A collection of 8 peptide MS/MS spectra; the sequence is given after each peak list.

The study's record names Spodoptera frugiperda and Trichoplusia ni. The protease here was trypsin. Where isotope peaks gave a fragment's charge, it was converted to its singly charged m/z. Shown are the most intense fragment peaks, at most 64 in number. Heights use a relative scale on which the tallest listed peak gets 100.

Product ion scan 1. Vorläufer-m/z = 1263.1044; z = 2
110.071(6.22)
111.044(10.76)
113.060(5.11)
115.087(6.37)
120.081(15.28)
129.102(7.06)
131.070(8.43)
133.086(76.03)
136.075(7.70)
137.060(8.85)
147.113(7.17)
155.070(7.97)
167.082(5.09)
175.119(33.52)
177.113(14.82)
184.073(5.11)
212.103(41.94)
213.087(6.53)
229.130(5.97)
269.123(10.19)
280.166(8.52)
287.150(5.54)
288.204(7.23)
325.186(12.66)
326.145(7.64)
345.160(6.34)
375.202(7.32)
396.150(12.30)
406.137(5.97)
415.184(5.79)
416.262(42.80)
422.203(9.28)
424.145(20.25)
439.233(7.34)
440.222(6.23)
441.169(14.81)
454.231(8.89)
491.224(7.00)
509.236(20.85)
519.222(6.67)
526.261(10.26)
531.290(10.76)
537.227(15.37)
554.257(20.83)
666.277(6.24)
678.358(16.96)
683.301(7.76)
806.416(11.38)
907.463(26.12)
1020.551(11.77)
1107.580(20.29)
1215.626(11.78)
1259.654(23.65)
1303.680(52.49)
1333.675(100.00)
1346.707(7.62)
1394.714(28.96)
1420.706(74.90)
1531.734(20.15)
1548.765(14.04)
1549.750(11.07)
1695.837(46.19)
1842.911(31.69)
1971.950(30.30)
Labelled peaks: {"F immonium": 120.081, "y1": 175.119, "int PN": 212.103, "int GPN": 269.123, "y2": 288.204, "int PNI": 325.186, "int GGPN": 326.145, "y3": 416.262, "b5-NH3": 424.145, "b5": 441.169, "int PNIE": 454.231, "int QFDQ": 519.222, "a6": 526.261, "y4": 531.290, "b6-NH3": 537.227, "b6": 554.257, "b7-NH3": 666.277, "y5": 678.358, "b7": 683.301, "y6": 806.416, "y7": 907.463, "y8": 1020.551, "y9": 1107.580, "y11": 1333.675, "y12": 1420.706, "y13-NH3": 1531.734, "y13": 1548.765, "y14": 1695.837, "y15": 1842.911, "y16": 1971.950}
Top candidate: DGGPNIEFFQSPESLTQFDQIR [confident, 99%]

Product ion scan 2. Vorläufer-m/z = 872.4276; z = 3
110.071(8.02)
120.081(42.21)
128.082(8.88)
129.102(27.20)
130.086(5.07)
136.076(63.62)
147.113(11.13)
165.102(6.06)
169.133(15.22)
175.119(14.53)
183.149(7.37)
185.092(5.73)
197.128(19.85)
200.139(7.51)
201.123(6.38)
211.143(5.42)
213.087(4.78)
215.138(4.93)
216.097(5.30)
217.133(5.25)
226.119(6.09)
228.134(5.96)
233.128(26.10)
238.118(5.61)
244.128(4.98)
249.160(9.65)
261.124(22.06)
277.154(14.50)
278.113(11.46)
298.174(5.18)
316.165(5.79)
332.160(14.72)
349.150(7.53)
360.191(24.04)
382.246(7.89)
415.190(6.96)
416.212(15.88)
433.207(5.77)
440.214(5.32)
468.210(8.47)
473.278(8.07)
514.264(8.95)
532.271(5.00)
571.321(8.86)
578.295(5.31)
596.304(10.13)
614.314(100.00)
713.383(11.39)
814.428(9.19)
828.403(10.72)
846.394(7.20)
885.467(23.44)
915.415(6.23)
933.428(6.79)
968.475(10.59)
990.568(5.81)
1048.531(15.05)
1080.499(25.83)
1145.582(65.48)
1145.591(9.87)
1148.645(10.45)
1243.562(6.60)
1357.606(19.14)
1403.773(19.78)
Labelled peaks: {"F immonium": 120.081, "y1-H2O": 129.102, "y1-NH3": 130.086, "Y immonium": 136.076, "y1": 147.113, "int VP-CO": 169.133, "int IP-CO": 183.149, "int DP-CO": 185.092, "int VP": 197.128, "int NI-CO": 200.139, "int TV": 201.123, "int IP": 211.143, "int DP": 213.087, "b2-H2O": 226.119, "int NI": 228.134, "int PY-CO": 233.128, "b2": 244.128, "int LY-CO": 249.160, "int PY": 261.124, "int LY": 277.154, "int YN": 278.113, "int TVP": 298.174, "int PYA": 332.160, "b8-NH3^2": 415.190, "y4": 416.212, "int PYAT": 433.207, "int PDGGL": 440.214, "int PTGPD": 468.210, "y6-H2O": 596.304, "y6": 614.314, "y7": 713.383, "y8": 814.428, "b8": 846.394, "y9": 885.467, "b9-H2O": 915.415, "b9": 933.428, "y10": 1048.531, "b10": 1080.499, "y11": 1145.582, "b11": 1243.562, "b12": 1357.606}
Top candidate: KDPDGGLYSFYNIPYATVPTGPDK [confident, 99%]

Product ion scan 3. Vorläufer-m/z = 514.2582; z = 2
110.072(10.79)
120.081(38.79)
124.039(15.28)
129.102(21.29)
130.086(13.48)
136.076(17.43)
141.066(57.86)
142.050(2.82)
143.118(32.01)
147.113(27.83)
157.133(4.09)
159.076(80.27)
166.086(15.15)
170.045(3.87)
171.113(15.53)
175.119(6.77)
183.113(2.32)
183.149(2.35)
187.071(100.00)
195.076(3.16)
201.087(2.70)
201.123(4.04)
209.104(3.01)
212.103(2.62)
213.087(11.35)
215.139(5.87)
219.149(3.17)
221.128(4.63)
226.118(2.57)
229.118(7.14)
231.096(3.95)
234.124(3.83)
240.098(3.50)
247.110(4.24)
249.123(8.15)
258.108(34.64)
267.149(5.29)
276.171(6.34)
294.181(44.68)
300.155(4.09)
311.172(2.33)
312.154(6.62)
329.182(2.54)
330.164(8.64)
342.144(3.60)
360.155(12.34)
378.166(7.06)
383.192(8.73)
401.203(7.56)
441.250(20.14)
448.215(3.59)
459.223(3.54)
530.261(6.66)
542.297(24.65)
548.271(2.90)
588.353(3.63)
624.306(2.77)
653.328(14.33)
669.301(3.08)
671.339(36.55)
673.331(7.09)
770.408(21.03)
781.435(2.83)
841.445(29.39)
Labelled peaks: {"F immonium": 120.081, "y1-H2O": 129.102, "y1-NH3": 130.086, "int AV-CO": 143.118, "y1": 147.113, "a2": 159.076, "int AV": 171.113, "b2": 187.071, "int EA": 201.087, "int VE-CO": 201.123, "int ET-H2O": 213.087, "int TF-CO": 221.128, "int VE": 229.118, "int ET": 231.096, "b3-H2O": 240.098, "int TF": 249.123, "b3": 258.108, "y2-H2O": 276.171, "y2": 294.181, "int EAV": 300.155, "int VET-H2O": 312.154, "int VET": 330.164, "int ETF-H2O": 360.155, "int ETF": 378.166, "int AVET": 401.203, "y3": 441.250, "y4": 542.297, "y5-H2O": 653.328, "y5": 671.339, "y6": 770.408, "y7": 841.445}
Top candidate: GEAVETFFK [confident, 99%]

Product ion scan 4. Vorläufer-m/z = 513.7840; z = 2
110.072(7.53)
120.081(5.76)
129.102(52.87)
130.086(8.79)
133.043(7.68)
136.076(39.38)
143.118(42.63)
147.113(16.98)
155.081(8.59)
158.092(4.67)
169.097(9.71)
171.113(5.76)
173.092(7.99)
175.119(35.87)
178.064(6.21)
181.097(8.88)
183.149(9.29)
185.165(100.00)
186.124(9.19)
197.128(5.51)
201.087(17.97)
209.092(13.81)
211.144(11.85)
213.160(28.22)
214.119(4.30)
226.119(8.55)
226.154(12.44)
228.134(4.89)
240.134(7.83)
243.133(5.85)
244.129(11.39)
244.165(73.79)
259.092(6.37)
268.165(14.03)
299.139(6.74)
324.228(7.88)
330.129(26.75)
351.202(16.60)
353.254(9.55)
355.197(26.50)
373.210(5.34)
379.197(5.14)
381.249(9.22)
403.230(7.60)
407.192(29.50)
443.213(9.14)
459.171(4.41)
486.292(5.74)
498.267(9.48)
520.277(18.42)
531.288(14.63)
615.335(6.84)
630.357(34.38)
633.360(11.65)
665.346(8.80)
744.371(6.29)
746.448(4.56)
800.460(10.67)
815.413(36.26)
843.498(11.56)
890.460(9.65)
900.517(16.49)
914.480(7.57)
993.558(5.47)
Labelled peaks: {"y1-NH3": 158.092, "y1": 175.119, "b2-H2O": 209.092, "b4-H2O": 379.197, "y3": 403.230, "y4": 531.288, "y5": 630.357, "y7": 800.460}
Top candidate: EPGIVQVER [fairly confident, 90%]

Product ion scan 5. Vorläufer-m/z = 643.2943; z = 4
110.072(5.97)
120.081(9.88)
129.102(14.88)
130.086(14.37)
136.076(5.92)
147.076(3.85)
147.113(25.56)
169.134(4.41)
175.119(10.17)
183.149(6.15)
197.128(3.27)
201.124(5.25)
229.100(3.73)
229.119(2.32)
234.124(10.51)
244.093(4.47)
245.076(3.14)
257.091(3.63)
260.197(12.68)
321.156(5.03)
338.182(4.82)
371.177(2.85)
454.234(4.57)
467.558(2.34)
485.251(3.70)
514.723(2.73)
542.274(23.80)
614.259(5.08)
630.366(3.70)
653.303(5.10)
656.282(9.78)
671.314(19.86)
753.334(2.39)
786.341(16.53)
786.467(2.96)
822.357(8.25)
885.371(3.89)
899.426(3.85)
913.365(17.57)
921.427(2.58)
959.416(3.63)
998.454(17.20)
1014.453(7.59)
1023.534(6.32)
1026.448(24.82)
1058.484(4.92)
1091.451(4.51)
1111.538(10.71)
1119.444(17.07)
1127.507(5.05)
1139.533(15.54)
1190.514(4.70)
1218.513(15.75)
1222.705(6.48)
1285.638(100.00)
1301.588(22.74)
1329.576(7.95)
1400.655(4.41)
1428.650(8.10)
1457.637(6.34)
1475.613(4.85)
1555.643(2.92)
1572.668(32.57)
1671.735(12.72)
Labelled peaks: {"H immonium": 110.072, "F immonium": 120.081, "Y immonium": 136.076, "a2": 169.134, "y1": 175.119, "b2": 197.128, "y2-NH3": 321.156, "y2": 338.182, "int C(cam)PI": 371.177, "y3": 485.251, "y4": 542.274, "b6": 614.259, "y5-H2O": 653.303, "y5": 671.314, "y6": 786.341, "y7": 899.426, "b9": 921.427, "y8": 1014.453, "b10": 1058.484, "a11": 1190.514, "b11": 1218.513, "a13": 1400.655, "b13": 1428.650, "b15": 1671.735}
Top candidate: VPGC(cam)EAVAHHC(cam)PIQDLDEGFYR [confident, 99%]

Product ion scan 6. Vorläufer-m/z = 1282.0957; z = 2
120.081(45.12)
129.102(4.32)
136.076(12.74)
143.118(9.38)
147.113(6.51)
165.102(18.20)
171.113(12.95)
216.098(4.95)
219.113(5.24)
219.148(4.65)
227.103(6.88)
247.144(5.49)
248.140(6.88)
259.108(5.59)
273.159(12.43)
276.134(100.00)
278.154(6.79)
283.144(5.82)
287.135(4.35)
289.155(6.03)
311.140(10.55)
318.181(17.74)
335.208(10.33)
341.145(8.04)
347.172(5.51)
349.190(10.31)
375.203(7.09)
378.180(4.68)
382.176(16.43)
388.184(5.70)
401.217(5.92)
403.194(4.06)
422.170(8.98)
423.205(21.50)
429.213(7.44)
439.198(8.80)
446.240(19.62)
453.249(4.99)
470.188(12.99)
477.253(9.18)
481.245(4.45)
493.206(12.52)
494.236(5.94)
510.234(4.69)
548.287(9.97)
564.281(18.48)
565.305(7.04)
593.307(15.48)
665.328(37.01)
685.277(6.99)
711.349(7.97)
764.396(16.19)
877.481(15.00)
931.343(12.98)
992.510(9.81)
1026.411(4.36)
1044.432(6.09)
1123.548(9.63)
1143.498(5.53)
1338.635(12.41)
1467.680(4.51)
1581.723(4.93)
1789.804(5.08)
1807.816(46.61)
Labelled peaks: {"F immonium": 120.081, "y1-H2O": 129.102, "Y immonium": 136.076, "a2": 143.118, "y1": 147.113, "b2": 171.113, "int SQ": 216.098, "int VF-CO": 219.148, "int PE": 227.103, "int VF": 247.144, "int FQ-CO": 248.140, "int FQ": 276.134, "y2": 278.154, "int FY-CO": 283.144, "int SQA": 287.135, "int FY": 311.140, "b3": 318.181, "int PEN": 341.145, "y3": 349.190, "int VFQ": 375.203, "int TSQA": 388.184, "int FQF": 423.205, "b4-NH3": 429.213, "int QFY": 439.198, "b4": 446.240, "int PENE": 470.188, "y4": 477.253, "y5": 564.281, "b5": 593.307, "y6": 665.328, "int PENESQ": 685.277, "y7": 764.396, "y8": 877.481, "y9": 992.510, "y10": 1123.548, "y12": 1338.635, "y13": 1467.680, "y14": 1581.723, "y16-H2O": 1789.804, "y16": 1807.816}
Top candidate: AVFQFYPENESQMDLVTSQAMK [confident, 99%]

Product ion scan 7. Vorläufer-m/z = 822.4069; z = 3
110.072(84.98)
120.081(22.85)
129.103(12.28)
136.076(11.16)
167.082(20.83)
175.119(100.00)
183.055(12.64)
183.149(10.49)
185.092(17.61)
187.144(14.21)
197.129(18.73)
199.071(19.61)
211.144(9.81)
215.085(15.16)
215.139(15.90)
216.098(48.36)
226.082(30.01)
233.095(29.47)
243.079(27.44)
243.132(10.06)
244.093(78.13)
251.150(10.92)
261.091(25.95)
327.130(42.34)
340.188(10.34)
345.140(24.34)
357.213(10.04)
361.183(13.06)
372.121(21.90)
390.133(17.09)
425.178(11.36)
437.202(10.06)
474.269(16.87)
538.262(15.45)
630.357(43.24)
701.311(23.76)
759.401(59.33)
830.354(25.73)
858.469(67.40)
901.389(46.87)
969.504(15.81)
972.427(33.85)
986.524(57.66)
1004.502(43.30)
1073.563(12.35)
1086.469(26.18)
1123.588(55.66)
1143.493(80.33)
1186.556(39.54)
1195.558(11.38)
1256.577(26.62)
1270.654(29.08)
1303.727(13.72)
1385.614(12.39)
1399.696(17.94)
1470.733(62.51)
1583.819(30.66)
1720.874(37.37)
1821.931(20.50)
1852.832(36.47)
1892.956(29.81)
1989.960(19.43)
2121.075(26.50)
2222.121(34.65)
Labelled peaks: {"H immonium": 110.072, "F immonium": 120.081, "y1": 175.119, "int TL-CO": 187.144, "int TL-H2O": 197.129, "int TL": 215.139, "a2": 216.098, "b2-H2O": 226.082, "b2": 244.093, "int HL": 251.150, "b3-H2O": 327.130, "b3": 345.140, "y3": 361.183, "int DATH": 425.178, "y4": 474.269, "y6": 630.357, "y7": 759.401, "y8": 858.469, "y9-NH3": 969.504, "y9": 986.524, "y18^2": 1004.502, "y10": 1123.588, "b11": 1195.558, "y11": 1270.654, "y12": 1399.696, "y13": 1470.733, "y14": 1583.819, "y15": 1720.874, "y16": 1821.931, "y17": 1892.956, "y19": 2121.075, "y20": 2222.121}
Top candidate: NETLDATHLAEFHQVEGVIADR [confident, 99%]

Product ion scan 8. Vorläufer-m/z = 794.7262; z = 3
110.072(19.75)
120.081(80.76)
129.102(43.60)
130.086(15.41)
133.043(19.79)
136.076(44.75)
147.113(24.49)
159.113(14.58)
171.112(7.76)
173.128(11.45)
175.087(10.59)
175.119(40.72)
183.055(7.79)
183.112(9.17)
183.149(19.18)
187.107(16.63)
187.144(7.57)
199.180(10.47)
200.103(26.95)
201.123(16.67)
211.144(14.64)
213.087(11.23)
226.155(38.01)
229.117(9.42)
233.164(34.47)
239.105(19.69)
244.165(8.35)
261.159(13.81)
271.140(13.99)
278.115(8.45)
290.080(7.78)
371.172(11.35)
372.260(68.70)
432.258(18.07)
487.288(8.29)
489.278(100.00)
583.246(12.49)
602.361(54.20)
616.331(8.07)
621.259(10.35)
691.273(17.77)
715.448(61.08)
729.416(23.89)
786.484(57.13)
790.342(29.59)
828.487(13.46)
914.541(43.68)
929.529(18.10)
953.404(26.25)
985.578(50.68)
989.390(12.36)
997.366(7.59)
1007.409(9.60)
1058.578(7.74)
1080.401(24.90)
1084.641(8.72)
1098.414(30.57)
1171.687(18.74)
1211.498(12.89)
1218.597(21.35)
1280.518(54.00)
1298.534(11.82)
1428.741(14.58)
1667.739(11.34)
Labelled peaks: {"H immonium": 110.072, "C(cam) immonium": 133.043, "int SV-CO": 159.113, "int VA": 171.112, "int IS-CO": 173.128, "y1": 175.119, "int IS-H2O": 183.112, "int SV": 187.107, "int AQ": 200.103, "int IS": 201.123, "int PD": 213.087, "int AQA": 271.140, "y4": 432.258, "y5": 489.278, "y6": 602.361, "b6": 621.259, "y7": 715.448, "y8": 786.484, "b15-NH3^2": 790.342, "y9": 914.541, "y10": 985.578, "b9": 997.366, "b10-H2O": 1080.401, "y11": 1084.641, "b10": 1098.414, "y12": 1171.687, "b11": 1211.498, "b12-H2O": 1280.518, "b12": 1298.534, "b16": 1667.739}
Top candidate: DGPDVHTDC(cam)TISVAQALLGGTVR [confident, 99%]